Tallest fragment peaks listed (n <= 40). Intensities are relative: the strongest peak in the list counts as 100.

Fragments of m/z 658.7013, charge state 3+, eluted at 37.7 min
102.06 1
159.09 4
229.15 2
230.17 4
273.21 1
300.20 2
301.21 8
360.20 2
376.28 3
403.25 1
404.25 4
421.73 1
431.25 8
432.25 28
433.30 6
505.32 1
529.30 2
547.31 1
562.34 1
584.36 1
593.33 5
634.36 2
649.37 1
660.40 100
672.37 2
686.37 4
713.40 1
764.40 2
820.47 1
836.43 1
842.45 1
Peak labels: E immonium 102.06, tag ion 230.17, y1 376.28, y2 505.32, b4 584.36, y3 634.36, b5 713.40, y5 820.47, b6 842.45
Proposed peptide: [TMT6plex]-TGPVEEAQLSVEEK[TMT6plex] [0.90]
Mods: a TMT 6/10/11-plex tag on the N-terminus and a TMT 6/10/11-plex tag on K14 | Formula: C80[13C]8H146N18[15N]2O30 | Calculated monoisotopic mass: 1973.0723 Da | Explained intensity: 8%

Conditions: The specimen is from Rattus norvegicus. Conditions of this sample: material: adenohypophysis; multiplexed conditions: negative control and GnRH (gonadorelin) treated. The proteins were cleaved with trypsin. Setup: Q Exactive HF, HCD.